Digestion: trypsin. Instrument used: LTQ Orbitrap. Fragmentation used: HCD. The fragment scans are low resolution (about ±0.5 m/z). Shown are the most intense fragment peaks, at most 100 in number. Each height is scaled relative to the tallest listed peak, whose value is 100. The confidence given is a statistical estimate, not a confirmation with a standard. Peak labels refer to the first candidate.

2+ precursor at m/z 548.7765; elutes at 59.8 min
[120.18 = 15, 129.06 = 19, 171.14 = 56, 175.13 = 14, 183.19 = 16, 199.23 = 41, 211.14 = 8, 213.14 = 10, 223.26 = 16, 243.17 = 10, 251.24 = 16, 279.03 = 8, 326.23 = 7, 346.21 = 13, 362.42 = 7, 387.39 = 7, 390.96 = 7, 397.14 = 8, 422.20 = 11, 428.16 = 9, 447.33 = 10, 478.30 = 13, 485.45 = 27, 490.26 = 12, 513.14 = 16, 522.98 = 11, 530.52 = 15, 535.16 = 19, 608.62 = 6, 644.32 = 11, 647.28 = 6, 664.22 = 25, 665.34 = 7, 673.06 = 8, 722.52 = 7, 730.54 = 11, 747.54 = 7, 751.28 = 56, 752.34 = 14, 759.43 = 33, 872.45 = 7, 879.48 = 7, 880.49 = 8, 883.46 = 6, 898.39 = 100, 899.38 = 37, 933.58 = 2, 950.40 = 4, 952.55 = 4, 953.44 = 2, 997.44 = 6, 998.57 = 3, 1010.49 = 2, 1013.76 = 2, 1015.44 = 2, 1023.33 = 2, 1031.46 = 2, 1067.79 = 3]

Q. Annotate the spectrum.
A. F immonium at 120.18; a2 at 171.14; y1 at 175.13; b2 at 199.23; b3 at 346.21; y3 at 422.20; y8-H2O^2+ at 490.26; y4 at 535.16; y5 at 664.22; y5 iso1 at 665.34; y6 at 751.28; y6 iso1 at 752.34; y7-H2O at 880.49; y7 at 898.39; y7 iso1 at 899.38; y8 at 997.44; y8 iso1 at 998.57

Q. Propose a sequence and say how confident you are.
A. VVFSELSC[Carbamidomethyl]R (almost certain, 99%)

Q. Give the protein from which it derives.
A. ATP-binding cassette sub-family F member 1 (abcf1, Q6NV15), residues 783 to 791.